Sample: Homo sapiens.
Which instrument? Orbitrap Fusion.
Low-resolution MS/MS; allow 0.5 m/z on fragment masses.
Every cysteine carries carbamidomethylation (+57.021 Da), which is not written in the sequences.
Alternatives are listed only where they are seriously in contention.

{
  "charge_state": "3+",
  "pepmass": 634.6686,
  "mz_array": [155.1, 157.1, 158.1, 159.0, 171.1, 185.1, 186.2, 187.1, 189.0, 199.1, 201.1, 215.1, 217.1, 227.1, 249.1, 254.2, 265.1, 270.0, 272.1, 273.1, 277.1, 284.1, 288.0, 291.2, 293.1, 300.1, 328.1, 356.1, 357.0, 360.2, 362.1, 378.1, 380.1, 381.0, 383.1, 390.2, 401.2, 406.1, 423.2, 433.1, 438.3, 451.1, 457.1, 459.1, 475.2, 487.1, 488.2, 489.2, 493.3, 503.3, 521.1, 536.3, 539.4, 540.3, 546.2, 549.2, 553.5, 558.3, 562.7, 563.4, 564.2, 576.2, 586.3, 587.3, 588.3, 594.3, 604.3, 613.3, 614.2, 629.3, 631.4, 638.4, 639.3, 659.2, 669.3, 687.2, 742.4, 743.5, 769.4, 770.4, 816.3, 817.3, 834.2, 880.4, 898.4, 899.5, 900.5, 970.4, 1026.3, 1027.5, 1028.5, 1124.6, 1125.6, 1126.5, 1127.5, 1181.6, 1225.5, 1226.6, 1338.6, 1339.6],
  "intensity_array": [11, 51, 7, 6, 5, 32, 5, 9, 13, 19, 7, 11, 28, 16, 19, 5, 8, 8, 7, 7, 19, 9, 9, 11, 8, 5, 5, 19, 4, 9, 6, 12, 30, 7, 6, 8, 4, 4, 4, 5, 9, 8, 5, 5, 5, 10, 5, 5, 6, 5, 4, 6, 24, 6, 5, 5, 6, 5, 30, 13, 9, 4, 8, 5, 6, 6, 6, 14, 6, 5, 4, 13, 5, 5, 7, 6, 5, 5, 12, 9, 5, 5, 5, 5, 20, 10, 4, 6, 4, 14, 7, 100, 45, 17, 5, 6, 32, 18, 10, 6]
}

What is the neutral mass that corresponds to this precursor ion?
Result 1900.984 Da; calc: (m/z − 1.00728) × 3.

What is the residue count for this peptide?
Residue count: 16.

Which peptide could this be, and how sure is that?
LASEYLTPEEMVTFK[Label:13C(6)15N(2)]K[Label:13C(6)15N(2)]
Reliability: near certain

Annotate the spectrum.
y1 (155.1); a2 (157.1); b2 (185.1); b3-H2O (254.2); b3 (272.1); y2 (291.2); b4-H2O (383.1); b4 (401.2); y3 (438.3); a5 (536.3); y4 (539.4); y4 M+1 (540.3); b5-H2O (546.2); y9++ (562.7); y10++ (613.3); y5 (638.4); y5 M+1 (639.3); y6 (769.4); y7 (898.4); y7 M+1 (899.5); y8 (1027.5); y8 M+1 (1028.5); y9 (1124.6); y9 M+1 (1125.6); y10 (1225.5); y10 M+1 (1226.6); y11 (1338.6); y11 M+1 (1339.6)

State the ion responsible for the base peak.
The ion y9 accounts for m/z 1124.6: the last 9 residues (PEEMVTFKK), charge 1+.

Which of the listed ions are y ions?
y1, y2, y3, y4, y5, y6, y7, y8, y9, y10 and y11.

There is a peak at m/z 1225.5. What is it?
What appears at m/z 1225.5 is y10, namely the last 10 residues (TPEEMVTFKK), charge 1+.